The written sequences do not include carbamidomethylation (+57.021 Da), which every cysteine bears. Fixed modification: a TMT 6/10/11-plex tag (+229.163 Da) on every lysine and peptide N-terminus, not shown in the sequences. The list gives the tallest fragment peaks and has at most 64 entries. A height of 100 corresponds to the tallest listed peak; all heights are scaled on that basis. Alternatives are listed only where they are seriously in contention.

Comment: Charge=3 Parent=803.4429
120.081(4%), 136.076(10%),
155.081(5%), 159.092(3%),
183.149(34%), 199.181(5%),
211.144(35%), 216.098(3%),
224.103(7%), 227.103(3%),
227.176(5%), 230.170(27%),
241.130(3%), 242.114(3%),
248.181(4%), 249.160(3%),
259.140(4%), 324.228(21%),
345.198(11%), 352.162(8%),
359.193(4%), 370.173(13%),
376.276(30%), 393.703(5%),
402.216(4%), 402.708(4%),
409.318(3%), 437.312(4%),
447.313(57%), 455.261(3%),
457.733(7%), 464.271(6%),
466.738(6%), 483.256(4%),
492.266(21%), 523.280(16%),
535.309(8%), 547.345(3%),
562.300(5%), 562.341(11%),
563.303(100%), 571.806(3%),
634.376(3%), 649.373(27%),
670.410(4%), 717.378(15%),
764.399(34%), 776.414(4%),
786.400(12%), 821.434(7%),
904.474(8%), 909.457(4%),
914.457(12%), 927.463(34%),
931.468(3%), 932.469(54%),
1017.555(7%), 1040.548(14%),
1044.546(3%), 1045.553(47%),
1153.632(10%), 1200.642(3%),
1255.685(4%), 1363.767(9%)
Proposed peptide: DFAPGSQLPILLYDSDAK
ID confidence: confident
Mods: only the fixed ones
Molecular formula: C105[13C]8H176N22[15N]2O33
Precursor mass error: +1.2 ppm
Share of listed intensity explained: 86%
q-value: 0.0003
Protein match: Chloride intracellular channel protein 3 (CLIC3, O95833)
Protein positions: 55-72
Organism: Homo sapiens
Neutral mass: 2407.307 Da
Peaks accounted for:
- b3, 563.303
- y2, 447.313
- b7, 932.469
- b8, 1045.553
- LP internal, 211.144
- y6, 927.463
- LP-CO internal, 183.149
- y5, 764.399
- y1, 376.276
- whole tag, 230.170
- y4, 649.373
- LPI internal, 324.228
- b2, 492.266
- b5, 717.378
- y7, 1040.548
- PGSQ internal, 370.173
- b7-H2O, 914.457
- b6-H2O, 786.400
- b1, 345.198
- y3, 562.341
- y8, 1153.632
- imm Y, 136.076
- y10, 1363.767
- a3, 535.309
- a7, 904.474
- PGS-H2O internal, 224.103
- a8, 1017.555
- a2, 464.271
- IL internal, 227.176
- PG internal, 155.081
- IL-CO internal, 199.181
- b10, 1255.685
- PGSQL internal, 483.256
- y6-H2O, 909.457
- LPIL internal, 437.312
- imm F, 120.081
- SQ internal, 216.098
- PGS internal, 242.114

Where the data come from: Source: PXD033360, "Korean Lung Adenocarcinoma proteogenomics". Biological source: Homo sapiens. Sample conditions: material: lung tissue; clinical group: never-smoker lung adenocarcinoma without EGFR or ALK alteration; extract: tryptic peptides, high-pH reversed-phase fraction, global proteome; fraction: 22. Proteolytic enzyme: trypsin. The instrument was Q Exactive, and the fragmentation method was HCD.